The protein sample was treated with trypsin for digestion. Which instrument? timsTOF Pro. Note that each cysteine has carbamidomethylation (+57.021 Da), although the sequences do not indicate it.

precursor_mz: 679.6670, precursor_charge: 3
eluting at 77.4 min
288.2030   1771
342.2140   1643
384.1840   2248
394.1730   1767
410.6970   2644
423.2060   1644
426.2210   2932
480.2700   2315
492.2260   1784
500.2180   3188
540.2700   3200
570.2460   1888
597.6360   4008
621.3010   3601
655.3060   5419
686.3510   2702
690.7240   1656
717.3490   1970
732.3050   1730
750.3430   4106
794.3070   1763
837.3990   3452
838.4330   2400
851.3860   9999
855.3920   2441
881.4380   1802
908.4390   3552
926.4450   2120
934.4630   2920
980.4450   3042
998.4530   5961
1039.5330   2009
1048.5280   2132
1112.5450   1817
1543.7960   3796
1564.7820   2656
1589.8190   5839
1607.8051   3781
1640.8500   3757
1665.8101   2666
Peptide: EVNSPQLSALFTEM(+15.99)ADIR (confidence 90%)
Modifications: oxidation on M14
Mass error: -4.6 ppm
Intensity explained: 48%
Bond coverage: 8 of 17
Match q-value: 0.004
Order not fixed by the main ion series: E1-S4, P5-Q6, L7-A9, M14-D16, I17-R18
Fragment matches:
288.2030   1771 "y2"
342.2140   1643 "unknown"
384.1840   2248 "unknown"
394.1730   1767 "unknown"
410.6970   2644 "unknown"
423.2060   1644 "unknown"
426.2210   2932 "unknown"
480.2700   2315 "unknown"
492.2260   1784 "unknown"
500.2180   3188 "unknown"
540.2700   3200 "unknown"
570.2460   1888 "unknown"
597.6360   4008 "unknown"
621.3010   3601 "y5"
655.3060   5419 "b6"
686.3510   2702 "unknown"
690.7240   1656 "unknown"
717.3490   1970 "unknown"
732.3050   1730 "unknown"
750.3430   4106 "y6"
794.3070   1763 "unknown"
837.3990   3452 "b8-H2O"
838.4330   2400 "unknown"
851.3860   9999 "y7"
855.3920   2441 "unknown"
881.4380   1802 "unknown"
908.4390   3552 "b9-H2O"
926.4450   2120 "b9"
934.4630   2920 "y8-CH4SO"
980.4450   3042 "y8-H2O"
998.4530   5961 "y8"
1039.5330   2009 "b10"
1048.5280   2132 "unknown"
1112.5450   1817 "unknown"
1543.7960   3796 "unknown"
1564.7820   2656 "unknown"
1589.8190   5839 "y14-H2O"
1607.8051   3781 "y14"
1640.8500   3757 "unknown"
1665.8101   2666 "unknown"